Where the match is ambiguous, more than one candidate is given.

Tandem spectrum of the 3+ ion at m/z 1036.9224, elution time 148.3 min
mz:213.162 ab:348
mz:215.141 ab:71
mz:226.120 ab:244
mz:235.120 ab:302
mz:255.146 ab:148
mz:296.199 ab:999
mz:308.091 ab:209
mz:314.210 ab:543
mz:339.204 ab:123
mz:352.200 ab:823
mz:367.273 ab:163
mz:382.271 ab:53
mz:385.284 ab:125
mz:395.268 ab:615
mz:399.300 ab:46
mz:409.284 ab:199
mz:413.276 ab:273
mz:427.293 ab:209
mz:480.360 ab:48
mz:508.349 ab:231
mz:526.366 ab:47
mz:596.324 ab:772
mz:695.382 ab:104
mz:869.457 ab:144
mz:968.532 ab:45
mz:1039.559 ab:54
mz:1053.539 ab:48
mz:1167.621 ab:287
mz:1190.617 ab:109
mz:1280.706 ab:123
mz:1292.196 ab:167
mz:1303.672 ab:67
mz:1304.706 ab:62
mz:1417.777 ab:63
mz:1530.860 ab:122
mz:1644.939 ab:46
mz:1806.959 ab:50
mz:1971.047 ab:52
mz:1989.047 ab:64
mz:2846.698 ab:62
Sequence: VLTVLPQIFYGAYLHLLGAAVSSVPFPHV - confident, 99%
Modifications: none
Precursor error: +7.8 ppm
Cleavages seen: 14 of 28
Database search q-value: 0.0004
Precursor neutral mass: 3107.745 Da
Residues whose order the peaks leave open: V1-L2, P6-L14, H15-L16, G18-A19, P25-F26, H28-V29
What each peak is: 213.16: b2+; 215.14: int(LT); 226.12: int(PQ); 235.12: int(PH); 255.15: y2+; 296.20: b3-H2O+; 314.21: b3+; 339.20: int(LPQ); 352.20: y3+; 385.28: a4+; 395.27: b4-H2O+; 413.28: b4+; 427.29: int(LTVL); 508.35: b5-H2O+; 526.37: b5+; 596.32: y5+; 695.38: y6+; 869.46: y8+; 968.53: y9+; 1039.56: y10+; 1167.62: y12+; 1280.71: y13+; 1292.20: y24++; 1530.86: y15+

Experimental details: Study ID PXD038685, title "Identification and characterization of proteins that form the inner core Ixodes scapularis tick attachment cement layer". The study covers Ixodes scapularis and Oryctolagus cuniculus. The study identifies proteins forming the inner core layer of Ixodes scapularis attachment cement, aiming to find targets whose disruption would prevent tick feeding. Cement was isolated by laser-capture microdissection from cryosections of rabbit skin biopsies at sites where adult female ticks had been attached for 6 h or 24 h, and proteins were identified by LC-MS/MS, with unfed tick mouthparts used for comparison. Recorded for this sample: extract: urea protein extract, trypsin digest. The enzyme used for digestion was trypsin. MS used: Q Exactive HF.